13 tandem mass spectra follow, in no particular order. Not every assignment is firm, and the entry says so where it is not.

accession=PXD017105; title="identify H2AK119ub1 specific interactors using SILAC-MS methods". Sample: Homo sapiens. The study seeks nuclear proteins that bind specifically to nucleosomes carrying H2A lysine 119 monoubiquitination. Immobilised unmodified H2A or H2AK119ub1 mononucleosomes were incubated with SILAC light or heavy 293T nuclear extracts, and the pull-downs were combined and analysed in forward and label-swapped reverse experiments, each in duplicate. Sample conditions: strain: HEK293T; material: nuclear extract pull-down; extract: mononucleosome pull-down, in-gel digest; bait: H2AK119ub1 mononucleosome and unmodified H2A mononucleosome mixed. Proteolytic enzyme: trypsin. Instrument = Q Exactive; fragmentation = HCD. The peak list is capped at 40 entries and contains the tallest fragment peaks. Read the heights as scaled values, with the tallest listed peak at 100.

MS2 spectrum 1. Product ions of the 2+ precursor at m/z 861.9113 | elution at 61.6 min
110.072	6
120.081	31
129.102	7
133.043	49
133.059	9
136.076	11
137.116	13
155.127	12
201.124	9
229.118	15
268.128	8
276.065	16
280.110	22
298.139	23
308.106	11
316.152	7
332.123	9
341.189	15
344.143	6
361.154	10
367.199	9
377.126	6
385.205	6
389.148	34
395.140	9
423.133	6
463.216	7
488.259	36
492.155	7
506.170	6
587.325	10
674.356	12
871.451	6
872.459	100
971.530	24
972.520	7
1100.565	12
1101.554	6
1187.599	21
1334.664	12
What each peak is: y1+ 155.127; y3+ 341.189; y4+ 488.259; y5+ 587.325; y6+ 674.356; y8+ 872.459; y9+ 971.530; y10+ 1100.565; y11+ 1187.599; y12+ 1334.664; b2+ 229.118; b3+ 389.148; y1-H2O+ 137.116; a2+ 201.124; a3+ 361.154; internal-DC(cam) 276.065; internal-C(cam)F-CO 280.110; internal-SEV-H2O 298.139; internal-C(cam)F 308.106; internal-SEV 316.152; internal-C(cam)FS-H2O 377.126; internal-VPTS 385.205; internal-C(cam)FS 395.140; internal-DC(cam)F 423.133; internal-FSEV 463.216; immonium F 120.081; immonium C(cam) 133.043
Rank 1: IDC(cam)FSEVPTSVFGEK(+8)
Estimated confidence: 0.99
Next best: nothing close
Explained intensity: 85%
Protein: Nucleolar protein 56 (NOP56, O00567)
Measured neutral mass: 1721.808 Da
Residues the ladder does not order: I1-D2, P8-T9, G13-E14

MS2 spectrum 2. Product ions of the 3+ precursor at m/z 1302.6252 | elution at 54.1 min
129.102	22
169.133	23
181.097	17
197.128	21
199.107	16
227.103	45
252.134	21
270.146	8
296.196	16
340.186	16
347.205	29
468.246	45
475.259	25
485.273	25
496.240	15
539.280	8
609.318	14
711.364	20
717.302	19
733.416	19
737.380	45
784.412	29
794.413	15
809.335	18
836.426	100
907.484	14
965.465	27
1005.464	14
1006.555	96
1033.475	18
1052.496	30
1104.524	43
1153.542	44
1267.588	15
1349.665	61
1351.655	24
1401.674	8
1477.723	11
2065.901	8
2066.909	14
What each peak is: y3+ 347.205; y4+ 475.259; y7+ 836.426; y8+ 965.465; y9+ 1052.496; y10+ 1153.542; y12+ 1349.665; y13+ 1477.723; y19++ 1033.475; y26++ 1401.674; b7+ 809.335; b9+ 1005.464; b10+ 1104.524; b5-H3PO4+ 485.273; b7-H3PO4+ 711.364; b9-H3PO4+ 907.484; b10-H3PO4+ 1006.555; internal-PV-CO 169.133; internal-PT-H2O 181.097; internal-PV 197.128; internal-PT 199.107; internal-PE 227.103; internal-PTA-H2O 252.134; internal-PTA 270.146; internal-PVV 296.196; internal-PEL 340.186; internal-PELQ 468.246; internal-PTAPE 496.240; internal-PTAPEL 609.318
Rank 1: SSVKT(ph)PEPVVPTAPELQPSTSTDQPVTSEPTYQATR
Estimated confidence: 0.55
Next best: SS(ph)VKTPEPVVPTAPELQPSTSTDQPVTSEPTYQATR, 0.25; S(ph)SVKTPEPVVPTAPELQPSTSTDQPVTSEPTYQATR, 0.10
The site of the modification is ambiguous.
Protein: Mediator of DNA damage checkpoint protein 1 (MDC1, Q14676)
Measured neutral mass: 3904.854 Da

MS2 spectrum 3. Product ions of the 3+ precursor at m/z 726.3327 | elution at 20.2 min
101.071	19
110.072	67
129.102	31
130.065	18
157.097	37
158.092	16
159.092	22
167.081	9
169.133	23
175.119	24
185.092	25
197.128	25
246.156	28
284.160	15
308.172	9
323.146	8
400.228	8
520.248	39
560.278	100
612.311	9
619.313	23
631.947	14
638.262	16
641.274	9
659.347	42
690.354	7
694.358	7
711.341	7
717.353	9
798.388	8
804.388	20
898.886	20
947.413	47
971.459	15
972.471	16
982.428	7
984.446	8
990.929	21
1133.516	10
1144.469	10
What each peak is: y1+ 175.119; y5+ 520.248; y6+ 619.313; y7+ 690.354; y8+ 804.388; y11+ 1133.516; y16++ 898.886; y17++ 947.413; y17+++ 631.947; y18++ 990.929; b2+ 197.128; b3+ 284.160; y1-NH3+ 158.092; y18-NH3++ 982.428; a2+ 169.133; internal-PS-CO 157.097; internal-PS-H2O 167.081; internal-PS 185.092; internal-H(cam)Q 323.146; immonium Q 101.071; immonium H 110.072
Rank 1: VPSPPDEH(cam)QEAENAVSSGNR
Estimated confidence: 0.15
Next best: VPSPPD(cam)EHQEAENAVSSGNR, 0.10; VPSPPDE(cam)HQEAENAVSSGNR, 0.10
The site of the modification is ambiguous.
Measured neutral mass: 2175.976 Da

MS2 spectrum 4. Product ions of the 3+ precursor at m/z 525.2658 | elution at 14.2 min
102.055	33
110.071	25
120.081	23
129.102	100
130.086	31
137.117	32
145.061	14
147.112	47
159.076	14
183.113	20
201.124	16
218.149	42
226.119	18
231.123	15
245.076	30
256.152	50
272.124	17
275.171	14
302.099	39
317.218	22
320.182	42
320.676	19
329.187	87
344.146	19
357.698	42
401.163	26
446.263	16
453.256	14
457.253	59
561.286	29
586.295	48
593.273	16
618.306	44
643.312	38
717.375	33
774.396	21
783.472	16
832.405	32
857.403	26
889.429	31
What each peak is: y1+ 147.112; y2+ 218.149; y3+ 317.218; y4+ 446.263; y5+ 618.306; y6+ 717.375; y7+ 774.396; y8+ 889.429; b4+ 457.253; b5+ 586.295; b8+ 857.403; y1-H2O+ 129.102; y1-NH3+ 130.086; y2-NH3+ 201.124; internal-VDG 272.124; internal-GDE 302.099; internal-DEV 344.146; internal-VD(cam)E 401.163; immonium E 102.055
Rank 1: RKGDEVDGVD(cam)EVAK
Estimated confidence: 0.30
Next best: RKGDE(cam)VDGVDEVAK, 0.20; RKGDEVD(cam)GVDEVAK, 0.15
The site of the modification is ambiguous.
Measured neutral mass: 1572.776 Da

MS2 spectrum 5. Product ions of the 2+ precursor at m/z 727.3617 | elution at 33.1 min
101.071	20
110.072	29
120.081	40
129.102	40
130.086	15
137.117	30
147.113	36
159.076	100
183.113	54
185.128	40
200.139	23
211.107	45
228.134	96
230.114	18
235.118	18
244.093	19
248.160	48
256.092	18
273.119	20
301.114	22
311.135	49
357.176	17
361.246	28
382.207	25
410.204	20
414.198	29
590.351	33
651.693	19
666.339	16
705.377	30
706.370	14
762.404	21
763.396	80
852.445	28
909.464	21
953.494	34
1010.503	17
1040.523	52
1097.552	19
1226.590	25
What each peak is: y1+ 147.113; y2+ 248.160; y3+ 361.246; y5+ 590.351; y6+ 705.377; y7+ 852.445; y8+ 953.494; y9+ 1040.523; y10+ 1226.590; b2+ 228.134; b3+ 414.198; y1-H2O+ 129.102; y1-NH3+ 130.086; b2-NH3+ 211.107; a2+ 200.139; internal-TQ 230.114; internal-NE(cam)-CO 273.119; internal-NE(cam) 301.114; immonium Q 101.071; immonium F 120.081
Rank 1: LNE(cam)STFDTQITK
Estimated confidence: 0.75
Next best: nothing close
Measured neutral mass: 1452.709 Da

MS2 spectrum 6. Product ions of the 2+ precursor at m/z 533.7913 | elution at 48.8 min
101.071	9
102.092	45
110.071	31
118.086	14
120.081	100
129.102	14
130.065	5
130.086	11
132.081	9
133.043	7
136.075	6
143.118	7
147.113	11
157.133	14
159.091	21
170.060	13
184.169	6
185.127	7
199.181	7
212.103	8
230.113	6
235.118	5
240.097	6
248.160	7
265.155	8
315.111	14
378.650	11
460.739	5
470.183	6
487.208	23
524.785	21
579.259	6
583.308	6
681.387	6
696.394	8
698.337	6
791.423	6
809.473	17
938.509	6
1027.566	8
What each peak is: y1+ 147.113; y2+ 248.160; y5+ 583.308; y6+ 696.394; y7+ 809.473; y8+ 938.509; y1-H2O+ 129.102; y1-NH3+ 130.086; b2-H2O+ 240.097; a1+ 101.071; a2+ 230.113; p-H2O++ 524.785
Rank 1: QELLEALTK plus a sodium ion in place of a proton (+21.982 Da), site not determined
Estimated confidence: 0.90
Next best: nothing close
Protein: X-ray repair cross-complementing protein 6 (XRCC6, P12956)
Measured neutral mass: 1065.568 Da

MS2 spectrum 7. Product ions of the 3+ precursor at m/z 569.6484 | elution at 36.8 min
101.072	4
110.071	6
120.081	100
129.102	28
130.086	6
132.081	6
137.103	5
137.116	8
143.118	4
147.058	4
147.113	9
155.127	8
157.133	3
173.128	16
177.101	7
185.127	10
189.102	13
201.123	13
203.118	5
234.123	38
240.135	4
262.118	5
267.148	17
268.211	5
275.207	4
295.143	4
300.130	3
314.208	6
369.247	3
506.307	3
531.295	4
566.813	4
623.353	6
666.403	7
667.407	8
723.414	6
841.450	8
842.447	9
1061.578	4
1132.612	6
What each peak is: no assignments
Rank 1: unknown
Measured neutral mass: 1705.923 Da

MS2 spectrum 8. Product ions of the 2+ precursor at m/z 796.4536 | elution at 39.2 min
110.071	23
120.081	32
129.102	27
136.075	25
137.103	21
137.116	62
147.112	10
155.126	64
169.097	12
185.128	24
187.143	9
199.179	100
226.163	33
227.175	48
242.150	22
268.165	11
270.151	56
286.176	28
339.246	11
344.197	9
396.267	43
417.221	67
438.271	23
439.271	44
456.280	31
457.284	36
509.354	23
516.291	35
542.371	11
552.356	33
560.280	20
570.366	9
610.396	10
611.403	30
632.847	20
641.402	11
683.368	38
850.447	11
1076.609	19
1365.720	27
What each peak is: y1+ 155.126; y2+ 270.151; y3+ 417.221; y4+ 516.291; y12++ 632.847; y13+ 1365.720; y13++ 683.368; b2+ 227.175; b11+ 1076.609; y1-H2O+ 137.116; a2+ 199.179; immonium F 120.081
Rank 1: ILTGGADK(+8)NVVVFDK(+8)
Estimated confidence: 0.80
Next best: nothing close
Measured neutral mass: 1590.893 Da

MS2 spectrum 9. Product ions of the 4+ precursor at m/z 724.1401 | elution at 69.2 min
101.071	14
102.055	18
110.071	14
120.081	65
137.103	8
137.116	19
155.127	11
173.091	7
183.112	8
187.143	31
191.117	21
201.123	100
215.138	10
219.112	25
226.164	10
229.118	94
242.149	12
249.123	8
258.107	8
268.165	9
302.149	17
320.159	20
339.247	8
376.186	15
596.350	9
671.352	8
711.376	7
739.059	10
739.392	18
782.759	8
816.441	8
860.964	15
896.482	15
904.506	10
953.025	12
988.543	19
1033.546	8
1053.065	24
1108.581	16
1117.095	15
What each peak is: y1+ 155.127; y2+ 226.164; y3+ 339.247; y5+ 596.350; y6+ 711.376; y8+ 904.506; y9+ 1033.546; y15++ 860.964; y16++ 896.482; y17++ 953.025; y18++ 988.543; y19++ 1053.065; y20++ 1117.095; y21+++ 782.759; y22+++ 816.441; b2+ 229.118; b3+ 376.186; y1-H2O+ 137.116; y20-NH3++ 1108.581; b14-NH3++ 739.392; a2+ 201.123; internal-AT 173.091; internal-TL-CO 187.143; internal-FA-CO 191.117; internal-TL 215.138; internal-FA 219.112; internal-LQ 242.149; internal-QE 258.107; internal-FAT-H2O 302.149; internal-FAT 320.159; immonium Q 101.071; immonium E 102.055; immonium H 110.071; immonium F 120.081
Rank 1: VEFATLQEALAHALTEK(+8)EGK(+8)DQELAK(+8)
Estimated confidence: 0.99
Next best: nothing close
Explained intensity: 93%
Protein: Nuclear mitotic apparatus protein 1 (NUMA1, Q14980)
Measured neutral mass: 2892.531 Da
Residues the ladder does not order: V1-E2, H12-K17, G19-K20, Q22-E23

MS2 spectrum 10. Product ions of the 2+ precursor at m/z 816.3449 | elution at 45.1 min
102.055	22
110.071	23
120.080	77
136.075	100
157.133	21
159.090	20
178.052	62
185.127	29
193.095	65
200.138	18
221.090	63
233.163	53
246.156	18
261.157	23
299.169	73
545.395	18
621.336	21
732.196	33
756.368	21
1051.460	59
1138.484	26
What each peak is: y1+ 185.127; y5+ 621.336; y9+ 1051.460; y10+ 1138.484; b2+ 221.090; a2+ 193.095; immonium E 102.055; immonium F 120.080; immonium Y 136.075
Rank 1: GYGSESGEEDFAAFR(+10)
Estimated confidence: 0.85
Next best: nothing close
Explained intensity: 55%
Protein: Endonuclease 8-like 1 (NEIL1, Q96FI4)
Measured neutral mass: 1630.675 Da
Residues the ladder does not order: G1-Y2, G3-E5, G7-D10, F11-F14

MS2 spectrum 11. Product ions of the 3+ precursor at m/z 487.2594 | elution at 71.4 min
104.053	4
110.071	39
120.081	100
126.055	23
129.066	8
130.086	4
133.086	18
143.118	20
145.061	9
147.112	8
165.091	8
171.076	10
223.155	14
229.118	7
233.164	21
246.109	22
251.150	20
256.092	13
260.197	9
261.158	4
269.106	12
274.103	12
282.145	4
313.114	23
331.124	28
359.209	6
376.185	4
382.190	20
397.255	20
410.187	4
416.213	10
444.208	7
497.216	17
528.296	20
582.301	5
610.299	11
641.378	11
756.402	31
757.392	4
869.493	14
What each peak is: y1+ 147.112; y2+ 260.197; y3+ 397.255; y4+ 528.296; y5+ 641.378; y6+ 756.402; y7+ 869.493; b2+ 274.103; b3+ 331.124; b4+ 444.208; y1-NH3+ 130.086; b2-H2O+ 256.092; b3-H2O+ 313.114; a1+ 145.061; a2+ 246.109; a4+ 416.213; internal-HL-CO 223.155; internal-LD 229.118; internal-IF-CO 233.164; internal-HL 251.150; internal-IF 261.158; internal-MH 269.106; internal-FLD 376.185; internal-LMH 382.190; internal-DLMH 497.216; immonium M 104.053; immonium H 110.071; immonium F 120.081
Rank 1: (cam)-DTGIFLDLMHLK
Estimated confidence: 0.50
Next best: D(cam)TGIFLDLMHLK, 0.25
The site of the modification is ambiguous.
Measured neutral mass: 1458.756 Da

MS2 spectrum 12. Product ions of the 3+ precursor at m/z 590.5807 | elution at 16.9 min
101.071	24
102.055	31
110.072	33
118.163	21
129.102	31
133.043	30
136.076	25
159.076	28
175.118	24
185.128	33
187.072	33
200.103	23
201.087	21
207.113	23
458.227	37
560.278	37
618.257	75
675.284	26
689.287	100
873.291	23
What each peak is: y1+ 185.128; y4+ 458.227; y5+ 618.257; y6+ 689.287; b2+ 187.072; a2+ 159.076; internal-AQ 200.103; internal-EA 201.087; immonium Q 101.071; immonium E 102.055; immonium C(cam) 133.043
Rank 1: ADPDGPEAQAEAC(cam)SGER(+10)
Estimated confidence: 0.90
Next best: nothing close
Explained intensity: 64%
Protein: H/ACA ribonucleoprotein complex subunit 2 (NHP2, Q9NX24)
Measured neutral mass: 1768.720 Da
Residues the ladder does not order: A1-D2, P3-E11, S14-E16

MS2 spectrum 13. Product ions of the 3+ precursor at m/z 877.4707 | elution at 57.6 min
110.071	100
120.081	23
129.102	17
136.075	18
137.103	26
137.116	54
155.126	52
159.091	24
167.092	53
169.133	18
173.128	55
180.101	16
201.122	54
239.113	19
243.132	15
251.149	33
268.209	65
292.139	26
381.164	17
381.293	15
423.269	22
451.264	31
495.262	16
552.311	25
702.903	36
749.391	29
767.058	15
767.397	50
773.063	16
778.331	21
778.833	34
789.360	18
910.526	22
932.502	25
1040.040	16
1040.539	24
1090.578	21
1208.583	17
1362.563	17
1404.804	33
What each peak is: y1+ 155.126; y2+ 268.209; y3+ 381.293; y8+ 910.526; y12+ 1404.804; y12++ 702.903; y17++ 932.502; y20++ 1040.040; y21++ 1090.578; y22+++ 773.063; b2+ 201.122; b4+ 451.264; b5+ 552.311; b8+ 767.397; y1-H2O+ 137.116; b8-H2O+ 749.391; b13-H2O+ 1208.583; a2+ 173.128; a4+ 423.269; internal-HT 239.113; internal-EL 243.132; internal-LH 251.149; immonium H 110.071; immonium F 120.081; y20++ 13C 1040.539
Rank 1: TVLHTGSAPSSSTPFNK(+8)EELSAILK(+8)
Estimated confidence: 0.90
Next best: nothing close
Explained intensity: 72%
Protein: Chromodomain-helicase-DNA-binding protein 1 (CHD1, O14646)
Measured neutral mass: 2629.390 Da
Residues the ladder does not order: T1-V2, G6-A8, P9-T13, P14-K17, E18-A22